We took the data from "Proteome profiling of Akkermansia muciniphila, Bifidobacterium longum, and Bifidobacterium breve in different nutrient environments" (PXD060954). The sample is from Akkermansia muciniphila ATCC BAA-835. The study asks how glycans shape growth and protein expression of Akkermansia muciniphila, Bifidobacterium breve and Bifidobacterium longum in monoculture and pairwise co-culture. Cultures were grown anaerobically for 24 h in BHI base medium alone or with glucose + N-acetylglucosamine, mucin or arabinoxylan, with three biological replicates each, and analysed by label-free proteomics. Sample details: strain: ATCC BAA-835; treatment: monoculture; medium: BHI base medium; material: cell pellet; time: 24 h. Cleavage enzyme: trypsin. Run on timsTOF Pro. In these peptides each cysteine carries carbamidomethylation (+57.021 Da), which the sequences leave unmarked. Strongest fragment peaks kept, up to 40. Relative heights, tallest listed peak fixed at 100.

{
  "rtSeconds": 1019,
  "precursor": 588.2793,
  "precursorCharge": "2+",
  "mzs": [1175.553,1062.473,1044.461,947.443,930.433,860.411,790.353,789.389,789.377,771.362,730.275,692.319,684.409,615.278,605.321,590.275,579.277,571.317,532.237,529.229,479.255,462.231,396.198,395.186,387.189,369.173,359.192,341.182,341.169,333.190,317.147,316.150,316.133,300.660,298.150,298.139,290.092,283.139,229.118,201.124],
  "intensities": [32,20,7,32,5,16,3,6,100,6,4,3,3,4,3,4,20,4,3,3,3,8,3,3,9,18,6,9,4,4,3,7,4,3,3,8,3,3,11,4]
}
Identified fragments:
y2	333.190
y3	462.231
y5	692.319
y6	789.377
y6 2+	395.186
y7	860.411
y8	947.443
y9	1062.473
b2	229.118
b3	316.150
b4	387.189
y6-H2O	771.362
y8-NH3	930.433
y9-H2O	1044.461
b3-H2O	298.139
b4-H2O	369.173
a2	201.124
a4	359.192
precursor-H2O 2+	579.277
precursor	1175.553
Candidates: {"IDSAPTEEWK": "confident, 99%"}
Modifications: none; Elemental formula: C52H78N12O19; Monoisotopic mass: 1174.5506 Da; Precursor error: -5.6 ppm; Backbone bonds with an ion: 7 of 9; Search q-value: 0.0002; Species: Akkermansia muciniphila; Observed mass: 1174.544 Da; Cleavage: one end was not made by the enzyme